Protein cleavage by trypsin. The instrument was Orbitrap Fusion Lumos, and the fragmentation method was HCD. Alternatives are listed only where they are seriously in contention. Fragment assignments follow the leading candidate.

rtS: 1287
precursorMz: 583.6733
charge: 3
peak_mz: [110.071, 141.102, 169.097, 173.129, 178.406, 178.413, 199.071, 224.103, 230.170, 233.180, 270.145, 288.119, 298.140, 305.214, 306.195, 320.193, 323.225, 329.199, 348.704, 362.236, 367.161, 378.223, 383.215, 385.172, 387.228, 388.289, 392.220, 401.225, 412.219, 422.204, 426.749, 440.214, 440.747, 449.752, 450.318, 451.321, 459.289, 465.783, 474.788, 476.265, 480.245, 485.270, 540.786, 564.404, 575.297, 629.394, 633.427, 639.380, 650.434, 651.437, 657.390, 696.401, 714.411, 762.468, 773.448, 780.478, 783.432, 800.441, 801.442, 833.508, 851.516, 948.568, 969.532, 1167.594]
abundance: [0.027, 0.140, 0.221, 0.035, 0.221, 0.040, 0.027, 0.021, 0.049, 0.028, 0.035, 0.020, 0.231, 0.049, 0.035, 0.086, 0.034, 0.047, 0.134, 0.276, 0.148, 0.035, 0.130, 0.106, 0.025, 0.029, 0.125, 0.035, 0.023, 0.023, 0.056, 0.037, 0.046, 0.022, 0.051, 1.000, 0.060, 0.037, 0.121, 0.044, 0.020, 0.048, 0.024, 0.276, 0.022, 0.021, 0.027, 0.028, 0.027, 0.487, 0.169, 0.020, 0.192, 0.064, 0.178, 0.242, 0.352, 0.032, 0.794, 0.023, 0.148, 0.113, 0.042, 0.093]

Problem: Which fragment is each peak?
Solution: 451.321 (y1 +K(tmtpro)), 564.404 (y2 +I), 651.437 (y3 +S), 780.478 (y4 +E), 851.516 (y5 +A), 948.568 (y6 +P), 474.788 (y6^2+), 362.236 (b1 +(tmtpro)-G), 459.289 (b2 +P), 657.390 (b4 +PT), 714.411 (b5 +G), 801.442 (b6 +S), 969.532 (b8 +PA), 633.427 (y3-H2O), 762.468 (y4-H2O), 833.508 (y5-H2O), 465.783 (y6-H2O^2+), 639.380 (b4-H2O), 696.401 (b5-H2O), 783.432 (b6-H2O), 1167.594 (b10-H2O), 629.394 (a4), 773.448 (a6), 141.102 (int PA-CO), 169.097 (int PA), 288.119 (int AES), 298.140 (int PAE), 385.172 (int SPAE), 440.214 (int PPTGS), 305.214 (cleaved tag)

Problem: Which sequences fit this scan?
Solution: (tmtpro)-GPPTGSPAESIK(tmtpro)
Estimated probability: 99%
Other possibilities: none found

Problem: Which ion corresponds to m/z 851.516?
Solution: At m/z 851.516: y5, corresponding to the last 5 residues (AESIK), charge 1+.

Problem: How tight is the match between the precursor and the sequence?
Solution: Error +0.9 ppm vs. calculated m/z 583.6728.

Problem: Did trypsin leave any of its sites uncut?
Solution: No missed sites.

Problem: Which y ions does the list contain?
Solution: y1, y2, y3, y4, y5 and y6.